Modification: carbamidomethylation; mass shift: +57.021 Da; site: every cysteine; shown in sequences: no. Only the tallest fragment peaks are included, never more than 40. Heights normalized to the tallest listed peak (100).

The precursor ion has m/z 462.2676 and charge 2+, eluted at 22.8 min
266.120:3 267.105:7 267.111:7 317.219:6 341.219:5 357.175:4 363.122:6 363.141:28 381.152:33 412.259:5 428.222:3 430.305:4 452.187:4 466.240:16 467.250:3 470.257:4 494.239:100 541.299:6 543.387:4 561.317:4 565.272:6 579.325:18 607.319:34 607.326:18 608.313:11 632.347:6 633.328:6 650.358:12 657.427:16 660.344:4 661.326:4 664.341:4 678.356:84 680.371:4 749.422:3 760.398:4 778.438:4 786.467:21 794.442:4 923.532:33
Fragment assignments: 267.111 is b2+; 317.219 is y3+; 341.219 is int(NLI); 357.175 is int(ENL); 363.141 is b3-H2O+; 381.152 is b3+; 412.259 is int(NLIA); 430.305 is y4+; 466.240 is a4+; 494.239 is b4+; 543.387 is y5+; 579.325 is a5+; 607.319 is b5+; 657.427 is y6+; 660.344 is b6-H2O+; 661.326 is b6-NH3+; 678.356 is b6+; 760.398 is b7-NH3+; 786.467 is y7+; 923.532 is parent+
Sequence: HENLIAVK (high)
Mods: none; Theoretical neutral mass: 922.5236 Da; Precursor mass error: -3.2 ppm; Matched intensity: 79%; Precursor neutral mass: 922.521 Da; Stretches of unproven order: V7-K8

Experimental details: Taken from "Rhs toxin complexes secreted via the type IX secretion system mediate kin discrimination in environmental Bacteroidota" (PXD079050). This one is from Chryseobacterium nematophagum. Conditions of this sample: material: culture supernatant (secreted proteins); genotype: wild type; time: overnight culture; extract: TCA precipitation. Peptides were produced with trypsin as the protease. The spectra were recorded on timsTOF HT.